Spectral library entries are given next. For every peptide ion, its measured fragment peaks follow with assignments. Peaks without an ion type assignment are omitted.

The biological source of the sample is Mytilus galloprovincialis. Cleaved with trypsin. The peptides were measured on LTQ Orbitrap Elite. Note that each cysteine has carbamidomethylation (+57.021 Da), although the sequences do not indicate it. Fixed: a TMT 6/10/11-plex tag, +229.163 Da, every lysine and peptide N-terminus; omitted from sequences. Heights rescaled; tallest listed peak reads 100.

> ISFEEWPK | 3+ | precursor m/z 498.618
102.055 , 12 [immonium E]
120.080 , 4 [immonium F]
159.092 , 100 [immonium W]
230.170 , 20 [intact tag]
315.258 , 5 [a1]
343.253 , 13 [b1]
376.275 , 25 [y1]
430.286 , 11 [b2]
473.328 , 79 [y2]
549.358 , 8 [a3]
577.355 , 23 [b3]
678.401 , 10 [a4]
706.396 , 57 [b4]
807.444 , 18 [a5]
835.437 , 41 [b5]
1021.511 , 7 [b6]
Estimated confidence: confident, 99%

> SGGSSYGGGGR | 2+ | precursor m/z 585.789
112.087 , 18 [immonium R-17]
136.076 , 73 [immonium Y]
158.093 , 52 [y1-17]
175.119 , 41 [y1]
215.115 , 36 [y2-17]
230.170 , 100 [intact tag]
272.136 , 33 [y3-17]
329.158 , 19 [y4-17]
386.177 , 22 [y5-17]
518.277 , 33 [b4]
566.270 , 26 [y6]
577.314 , 60 [a5]
605.310 , 84 [b5]
740.381 , 31 [a6]
768.374 , 77 [b6]
825.393 , 58 [b7]
854.373 , 50 [y10]
882.417 , 49 [b8]
939.432 , 45 [b9]
Estimated confidence: confident, 99%

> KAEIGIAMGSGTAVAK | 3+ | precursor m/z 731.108
230.170 , 100 [intact tag]
242.150 , 7 [internal GIA]
376.276 , 38 [y1]
447.314 , 55 [y2]
546.382 , 22 [y3]
617.418 , 19 [y4]
700.399 , 11 [b10-17(2+)]
718.466 , 22 [y5]
775.495 , 9 [y6]
787.508 , 24 [b3]
900.590 , 17 [b4]
919.539 , 11 [y8]
957.616 , 49 [b5]
1070.695 , 17 [b6]
1121.622 , 16 [y10]
1141.732 , 30 [b7]
Estimated confidence: confident, 99%